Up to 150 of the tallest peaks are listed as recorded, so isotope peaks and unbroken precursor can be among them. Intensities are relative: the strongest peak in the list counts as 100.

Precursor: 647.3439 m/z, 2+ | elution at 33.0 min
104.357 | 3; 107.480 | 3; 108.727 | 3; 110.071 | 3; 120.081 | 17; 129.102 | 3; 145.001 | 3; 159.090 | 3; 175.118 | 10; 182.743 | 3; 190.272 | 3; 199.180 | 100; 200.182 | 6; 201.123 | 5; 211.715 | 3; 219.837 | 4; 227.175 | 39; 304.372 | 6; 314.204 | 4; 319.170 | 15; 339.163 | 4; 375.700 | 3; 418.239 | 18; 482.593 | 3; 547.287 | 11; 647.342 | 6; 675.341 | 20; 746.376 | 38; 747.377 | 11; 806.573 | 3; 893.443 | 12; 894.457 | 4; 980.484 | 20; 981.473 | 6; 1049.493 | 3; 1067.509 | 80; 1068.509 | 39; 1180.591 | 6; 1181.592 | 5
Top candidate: ILSSFAQEVGSR (prob. 0.99)
Modified residues: none
Elemental formula: C56H92N16O19
Calculated monoisotopic mass: 1292.6725 Da
Mass error: +0.6 ppm
Share of listed intensity explained: 86%
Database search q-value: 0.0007
Assigned peaks: {"120.081": "immonium F", "175.118": "y1", "199.180": "a2", "200.182": "a2 isotope", "201.123": "LS internal", "227.175": "b2", "314.204": "b3", "319.170": "y3", "418.239": "y4", "647.342": "precursor++", "675.341": "y6", "746.376": "y7", "747.377": "y7 isotope", "893.443": "y8", "980.484": "y9", "1049.493": "y10-H2O", "1067.509": "y10", "1068.509": "y10 isotope", "1180.591": "y11", "1181.592": "y11 isotope"}

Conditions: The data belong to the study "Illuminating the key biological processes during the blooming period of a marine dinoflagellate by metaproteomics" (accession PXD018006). Taxonomy: Prorocentrum donghaiense. The sample: material: cells (field phytoplankton); setting: coastal sea, dinoflagellate bloom area; extract: tryptic peptides, high-pH reversed-phase fraction. Peptides were produced with trypsin as the protease. Fragmentation: HCD; instrument: Q Exactive HF.